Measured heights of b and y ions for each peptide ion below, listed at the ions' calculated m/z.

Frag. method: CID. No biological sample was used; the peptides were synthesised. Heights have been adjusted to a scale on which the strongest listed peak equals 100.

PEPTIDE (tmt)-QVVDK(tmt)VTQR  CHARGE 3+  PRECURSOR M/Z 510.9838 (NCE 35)
```
175.119 ... 22 "y1"
252.150 ... 1 "y4++"
303.178 ... 3 "y2"
358.229 ... 13 "b1"
404.225 ... 4 "y3"
430.779 ... 100 "y5++"
457.297 ... 15 "b2"
488.293 ... 12 "y6++"
503.294 ... 3 "y4"
514.829 ... 7 "b5++"
537.827 ... 7 "y7++"
556.366 ... 9 "b3"
564.363 ... 36 "b6++"
587.361 ... 23 "y8++"
614.887 ... 22 "b7++"
671.393 ... 57 "b4"
678.916 ... 59 "b8++"
860.552 ... 2 "y5"
```

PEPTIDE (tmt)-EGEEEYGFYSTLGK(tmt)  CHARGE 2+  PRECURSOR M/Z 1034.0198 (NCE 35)
```
359.213 ... 18 "b1"
376.276 ... 14 "y1"
416.234 ... 11 "b2"
433.297 ... 51 "y2"
545.277 ... 49 "b3"
546.381 ... 34 "y3"
647.429 ... 30 "y4"
674.319 ... 55 "b4"
734.461 ... 59 "y5"
803.362 ... 100 "b5"
897.524 ... 60 "y6"
966.425 ... 58 "b6"
1023.447 ... 20 "b7"
1044.593 ... 17 "y7"
1101.614 ... 84 "y8"
1170.515 ... 59 "b8"
1264.677 ... 75 "y9"
1333.579 ... 41 "b9"
1393.720 ... 35 "y10"
1420.611 ... 16 "b10"
1521.658 ... 12 "b11"
1522.763 ... 33 "y11"
1634.742 ... 17 "b12"
1651.805 ... 3 "y12"
1691.764 ... 14 "b13"
1708.827 ... 26 "y13"
```

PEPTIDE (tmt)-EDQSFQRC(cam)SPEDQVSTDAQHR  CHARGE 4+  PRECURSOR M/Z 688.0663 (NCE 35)
```
256.140 ... 2 "y4++"
312.178 ... 3 "y2"
313.654 ... 2 "y5++"
359.213 ... 2 "b1"
364.178 ... 3 "y6++"
407.694 ... 8 "y7++"
429.197 ... 1 "y11+++"
440.236 ... 4 "y3"
457.228 ... 4 "y8++"
474.240 ... 12 "b2"
511.274 ... 15 "y4"
521.257 ... 2 "y9++"
560.783 ... 8 "b7++"
578.771 ... 2 "y10++"
595.936 ... 1 "y15+++"
602.298 ... 4 "b3"
626.300 ... 15 "y5"
638.622 ... 6 "y16+++"
640.798 ... 11 "b8++"
727.348 ... 18 "y6"
732.841 ... 2 "b10++"
759.342 ... 11 "y19+++"
797.362 ... 46 "b11++"
814.380 ... 63 "y7"
815.350 ... 25 "y14++"
836.399 ... 2 "b5"
854.875 ... 53 "b12++"
859.049 ... 7 "b20+++"
913.449 ... 10 "y8"
918.905 ... 100 "b13++"
968.439 ... 23 "b14++"
1011.955 ... 2 "b15++"
1120.558 ... 5 "b7"
1219.540 ... 2 "b19++"
```

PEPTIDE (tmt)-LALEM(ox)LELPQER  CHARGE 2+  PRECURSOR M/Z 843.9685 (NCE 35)
```
304.162 ... 2 "y2"
343.254 ... 26 "b1"
386.203 ... 4 "y6++"
414.291 ... 32 "b2"
432.220 ... 2 "y3"
442.745 ... 1 "y7++"
527.375 ... 26 "b3"
529.273 ... 64 "y4"
642.357 ... 100 "y5"
656.418 ... 46 "b4"
771.400 ... 21 "y6"
803.453 ... 28 "b5"
884.484 ... 16 "y7"
916.538 ... 11 "b6"
1031.519 ... 16 "y8"
1045.580 ... 57 "b7"
1158.664 ... 50 "b8"
1160.562 ... 16 "y9"
1255.717 ... 1 "b9"
1273.646 ... 13 "y10"
1344.683 ... 18 "y11"
1383.776 ... 2 "b10"
1512.818 ... 8 "b11"
```

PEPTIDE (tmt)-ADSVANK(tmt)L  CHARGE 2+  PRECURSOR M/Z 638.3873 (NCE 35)
```
301.207 ... 14 "b1"
416.234 ... 100 "b2"
489.360 ... 13 "y2"
503.266 ... 22 "b3"
572.840 ... 84 "b7++"
602.335 ... 26 "b4"
603.403 ... 28 "y3"
673.372 ... 18 "b5"
674.440 ... 46 "y4"
773.508 ... 14 "y5"
787.415 ... 12 "b6"
860.540 ... 93 "y6"
975.567 ... 23 "y7"
```

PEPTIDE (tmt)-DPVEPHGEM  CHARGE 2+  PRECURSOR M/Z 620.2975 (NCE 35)
```
345.197 ... 18 "b1"
442.250 ... 1 "b2"
452.740 ... 29 "b6++"
473.181 ... 4 "y4"
481.251 ... 23 "b7++"
541.318 ... 10 "b3"
545.772 ... 82 "b8++"
570.234 ... 43 "y5"
670.361 ... 100 "b4"
699.277 ... 2 "y6"
767.414 ... 7 "b5"
895.398 ... 12 "y8"
904.473 ... 7 "b6"
```

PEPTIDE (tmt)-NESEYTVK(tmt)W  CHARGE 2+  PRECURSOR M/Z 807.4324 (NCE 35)
```
344.213 ... 8 "b1"
473.256 ... 15 "b2"
560.288 ... 6 "b3"
562.355 ... 24 "y2"
661.423 ... 14 "y3"
689.330 ... 22 "b4"
705.387 ... 100 "b8++"
762.471 ... 13 "y4"
852.394 ... 8 "b5"
925.534 ... 20 "y5"
953.441 ... 12 "b6"
1052.510 ... 11 "b7"
1054.577 ... 7 "y6"
1141.609 ... 20 "y7"
1270.652 ... 7 "y8"
```

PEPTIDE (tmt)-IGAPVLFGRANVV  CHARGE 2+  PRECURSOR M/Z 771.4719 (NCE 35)
```
343.254 ... 22 "b1"
400.276 ... 27 "b2"
471.313 ... 40 "b3"
558.336 ... 2 "y5"
568.366 ... 2 "b4"
570.858 ... 15 "b9++"
606.377 ... 4 "b10++"
615.357 ... 14 "y6"
663.398 ... 32 "b11++"
667.434 ... 24 "b5"
712.932 ... 31 "b12++"
762.426 ... 16 "y7"
780.518 ... 20 "b6"
875.510 ... 13 "y8"
927.586 ... 15 "b7"
974.578 ... 4 "y9"
984.608 ... 5 "b8"
1071.631 ... 100 "y10"
1142.668 ... 12 "y11"
1199.690 ... 69 "y12"
1211.746 ... 1 "b10"
```

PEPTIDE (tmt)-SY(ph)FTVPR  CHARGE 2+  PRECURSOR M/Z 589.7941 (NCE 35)
```
175.119 ... 6 "y1"
272.172 ... 100 "y2"
317.202 ... 1 "b1"
371.240 ... 6 "y3"
472.288 ... 3 "y4"
560.232 ... 3 "b2"
619.356 ... 2 "y5"
707.300 ... 3 "b3"
808.348 ... 8 "b4"
862.386 ... 4 "y6"
907.416 ... 55 "b5"
1004.469 ... 3 "b6"
```

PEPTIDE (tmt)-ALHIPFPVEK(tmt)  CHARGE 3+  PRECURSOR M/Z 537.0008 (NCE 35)
```
276.179 ... 9 "b3++"
332.721 ... 13 "b4++"
351.223 ... 89 "y4++"
376.276 ... 9 "y1"
381.247 ... 11 "b5++"
414.291 ... 6 "b2"
424.758 ... 6 "y5++"
454.781 ... 40 "b6++"
473.284 ... 70 "y6++"
503.308 ... 3 "b7++"
505.318 ... 24 "y2"
529.826 ... 9 "y7++"
551.350 ... 27 "b3"
552.842 ... 11 "b8++"
598.355 ... 16 "y8++"
604.387 ... 11 "y3"
617.363 ... 6 "b9++"
654.898 ... 13 "y9++"
664.434 ... 100 "b4"
701.440 ... 77 "y4"
848.508 ... 6 "y5"
908.556 ... 15 "b6"
945.561 ... 10 "y6"
```

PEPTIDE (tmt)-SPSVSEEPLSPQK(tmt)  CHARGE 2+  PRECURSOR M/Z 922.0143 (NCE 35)
```
317.202 ... 20 "b1"
376.276 ... 26 "y1"
501.287 ... 10 "b3"
504.334 ... 3 "y2"
514.303 ... 2 "y7++"
600.355 ... 21 "b4"
601.387 ... 100 "y3"
687.387 ... 16 "b5"
688.419 ... 40 "y4"
763.917 ... 15 "y12++"
801.503 ... 5 "y5"
816.430 ... 35 "b6"
898.556 ... 90 "y6"
945.473 ... 63 "b7"
1027.599 ... 22 "y7"
1042.525 ... 3 "b8"
1155.609 ... 20 "b9"
1156.641 ... 21 "y8"
1242.641 ... 34 "b10"
1243.673 ... 54 "y9"
1342.742 ... 7 "y10"
1429.774 ... 4 "y11"
1467.753 ... 11 "b12"
1526.826 ... 32 "y12"
```

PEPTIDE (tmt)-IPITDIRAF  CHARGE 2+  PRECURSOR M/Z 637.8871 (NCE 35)
```
253.658 ... 2 "y4++"
343.254 ... 23 "b1"
506.309 ... 100 "y4"
519.829 ... 8 "b7++"
553.391 ... 2 "b3"
555.348 ... 4 "b8++"
654.439 ... 1 "b4"
769.466 ... 85 "b5"
882.550 ... 1 "b6"
932.520 ... 43 "y8"
```

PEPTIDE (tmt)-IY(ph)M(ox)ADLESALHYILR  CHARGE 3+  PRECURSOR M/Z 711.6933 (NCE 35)
```
201.147 ... 3 "y3++"
288.203 ... 17 "y2"
343.254 ... 15 "b1"
351.208 ... 26 "y5++"
401.287 ... 19 "y3"
407.750 ... 15 "y6++"
443.269 ... 26 "y7++"
486.785 ... 41 "y8++"
551.306 ... 15 "y9++"
564.350 ... 74 "y4"
586.284 ... 27 "b2"
607.848 ... 55 "y10++"
665.362 ... 52 "y11++"
701.409 ... 100 "y5"
733.319 ... 25 "b3"
774.398 ... 11 "y13++"
785.365 ... 32 "b11++"
804.356 ... 23 "b4"
814.493 ... 33 "y6"
866.896 ... 15 "b12++"
885.531 ... 20 "y7"
895.913 ... 10 "y14++"
919.383 ... 73 "b5"
923.438 ... 19 "b13++"
972.562 ... 38 "y8"
979.980 ... 35 "b14++"
1032.467 ... 17 "b6"
1101.605 ... 15 "y9"
1161.510 ... 25 "b7"
1214.689 ... 1 "y10"
1248.542 ... 7 "b8"
1319.579 ... 1 "b9"
1432.663 ... 6 "b10"
```